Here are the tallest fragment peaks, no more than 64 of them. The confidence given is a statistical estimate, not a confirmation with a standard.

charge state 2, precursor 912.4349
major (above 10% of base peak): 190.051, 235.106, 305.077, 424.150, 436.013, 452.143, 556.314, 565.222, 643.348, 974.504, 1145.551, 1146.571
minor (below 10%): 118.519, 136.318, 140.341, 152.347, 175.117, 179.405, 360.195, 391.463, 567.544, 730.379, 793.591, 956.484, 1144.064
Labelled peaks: {"y1+": 175.117, "y3+": 360.195, "y5+": 556.314, "y6+": 643.348, "y7+": 730.379, "y9+": 974.504, "y11+": 1145.551, "y9-H2O+": 956.484}
Leading candidate: [Carbamyl]-M[Oxidation]DFLLGNPFSSPVGQR
Probability correct: 90%
Chemical formula: C80H122N22O25S; Precursor error: -6.6 ppm; Share of listed intensity explained: 30%; Cleavages seen: 7 of 15

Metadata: The sample was obtained from Homo sapiens. Proteolytic enzyme: trypsin. Spectra were acquired by HCD fragmentation.